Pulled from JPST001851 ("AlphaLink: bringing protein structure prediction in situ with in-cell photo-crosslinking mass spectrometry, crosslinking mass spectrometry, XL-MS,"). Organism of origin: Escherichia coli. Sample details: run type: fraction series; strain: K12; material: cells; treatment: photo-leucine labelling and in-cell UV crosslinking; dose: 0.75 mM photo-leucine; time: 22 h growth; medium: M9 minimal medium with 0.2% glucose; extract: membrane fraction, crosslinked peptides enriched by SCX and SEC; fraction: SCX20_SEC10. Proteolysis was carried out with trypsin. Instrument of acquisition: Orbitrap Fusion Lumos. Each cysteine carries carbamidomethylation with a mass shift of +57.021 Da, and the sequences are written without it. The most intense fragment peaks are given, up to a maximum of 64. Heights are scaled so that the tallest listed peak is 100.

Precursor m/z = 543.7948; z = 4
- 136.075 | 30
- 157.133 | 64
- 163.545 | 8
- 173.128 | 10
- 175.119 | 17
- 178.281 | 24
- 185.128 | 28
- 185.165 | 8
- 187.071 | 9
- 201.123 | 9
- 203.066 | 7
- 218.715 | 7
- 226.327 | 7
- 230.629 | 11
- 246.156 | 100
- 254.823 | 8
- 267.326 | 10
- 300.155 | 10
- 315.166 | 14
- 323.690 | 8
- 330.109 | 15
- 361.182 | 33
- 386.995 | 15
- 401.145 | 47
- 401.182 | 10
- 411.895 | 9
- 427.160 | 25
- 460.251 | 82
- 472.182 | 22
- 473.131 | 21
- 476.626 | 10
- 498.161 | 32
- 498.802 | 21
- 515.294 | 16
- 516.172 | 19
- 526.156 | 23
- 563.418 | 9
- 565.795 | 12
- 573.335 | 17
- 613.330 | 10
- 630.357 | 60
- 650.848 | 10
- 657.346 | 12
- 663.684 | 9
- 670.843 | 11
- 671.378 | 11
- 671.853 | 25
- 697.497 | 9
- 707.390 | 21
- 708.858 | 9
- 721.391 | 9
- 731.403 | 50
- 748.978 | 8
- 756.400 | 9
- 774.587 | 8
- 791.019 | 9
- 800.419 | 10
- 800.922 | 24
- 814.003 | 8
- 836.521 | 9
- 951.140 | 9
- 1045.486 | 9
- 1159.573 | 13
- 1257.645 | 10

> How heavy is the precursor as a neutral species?
(m/z − 1.00728) × 4 = 2171.150 Da.

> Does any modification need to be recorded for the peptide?
No reportable modification.

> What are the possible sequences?
ALDGELRDKGSSLVTGIVDAR - near certain

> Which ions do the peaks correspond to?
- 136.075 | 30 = none
- 157.133 | 64 = a2
- 163.545 | 8 = none
- 173.128 | 10 = SL-CO internal
- 175.119 | 17 = y1
- 178.281 | 24 = none
- 185.128 | 28 = b2
- 185.165 | 8 = none
- 187.071 | 9 = GE internal
- 201.123 | 9 = SL internal
- 203.066 | 7 = none
- 218.715 | 7 = none
- 226.327 | 7 = none
- 230.629 | 11 = y4^2+
- 246.156 | 100 = y2
- 254.823 | 8 = none
- 267.326 | 10 = none
- 300.155 | 10 = b3
- 315.166 | 14 = none
- 323.690 | 8 = none
- 330.109 | 15 = none
- 361.182 | 33 = y3
- 386.995 | 15 = none
- 401.145 | 47 = none
- 401.182 | 10 = none
- 411.895 | 9 = none
- 427.160 | 25 = none
- 460.251 | 82 = y4
- 472.182 | 22 = none
- 473.131 | 21 = none
- 476.626 | 10 = none
- 498.161 | 32 = none
- 498.802 | 21 = none
- 515.294 | 16 = none
- 516.172 | 19 = none
- 526.156 | 23 = none
- 563.418 | 9 = none
- 565.795 | 12 = none
- 573.335 | 17 = y5
- 613.330 | 10 = y6-NH3
- 630.357 | 60 = y6
- 650.848 | 10 = none
- 657.346 | 12 = none
- 663.684 | 9 = none
- 670.843 | 11 = none
- 671.378 | 11 = none
- 671.853 | 25 = b13^2+
- 697.497 | 9 = none
- 707.390 | 21 = none
- 708.858 | 9 = none
- 721.391 | 9 = b14^2+
- 731.403 | 50 = y7
- 748.978 | 8 = none
- 756.400 | 9 = none
- 774.587 | 8 = none
- 791.019 | 9 = none
- 800.419 | 10 = b16^2+
- 800.922 | 24 = none
- 814.003 | 8 = none
- 836.521 | 9 = none
- 951.140 | 9 = none
- 1045.486 | 9 = none
- 1159.573 | 13 = none
- 1257.645 | 10 = none

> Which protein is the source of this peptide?
Apolipoprotein N-acyltransferase (lnt, Q8XBK2), residues 283 to 303.

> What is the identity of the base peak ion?
You are looking at y2 at m/z 246.156, which corresponds to the last 2 residues (AR), charge 1+.